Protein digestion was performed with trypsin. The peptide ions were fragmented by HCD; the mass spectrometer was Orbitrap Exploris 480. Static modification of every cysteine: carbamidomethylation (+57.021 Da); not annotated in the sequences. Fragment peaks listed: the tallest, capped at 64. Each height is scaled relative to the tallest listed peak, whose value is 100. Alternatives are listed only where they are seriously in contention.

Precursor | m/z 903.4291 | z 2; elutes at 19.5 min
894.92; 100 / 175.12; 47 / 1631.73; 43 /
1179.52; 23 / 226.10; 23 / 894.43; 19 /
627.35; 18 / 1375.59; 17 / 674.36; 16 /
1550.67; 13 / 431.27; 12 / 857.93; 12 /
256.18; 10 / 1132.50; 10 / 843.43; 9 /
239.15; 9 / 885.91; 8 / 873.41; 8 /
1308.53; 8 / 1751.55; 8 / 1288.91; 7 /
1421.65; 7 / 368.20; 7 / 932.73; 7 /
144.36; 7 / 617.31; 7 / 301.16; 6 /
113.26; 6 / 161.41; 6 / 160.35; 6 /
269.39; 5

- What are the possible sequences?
  VRELESECENEQKR
P(correct): 99%
Other contenders: n/a

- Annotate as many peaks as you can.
  175.12 -> y1; 431.27 -> y3; 674.36 -> y5; 1179.52 -> y9; 1308.53 -> y10; 1421.65 -> y11; 1550.67 -> y12; 256.18 -> b2; 627.35 -> b5; 843.43 -> b7; 1132.50 -> b9; 1375.59 -> b11; 1631.73 -> b13; 239.15 -> b2-NH3; 368.20 -> b3-NH3; 894.43 -> p-H2O^2; 894.92 -> p-NH3^2

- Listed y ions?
  y1, y3, y5, y9, y10, y11 and y12.

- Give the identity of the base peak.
  The peak at m/z 894.92 belongs to p-NH3^2, i.e. the whole peptide after loss of ammonia.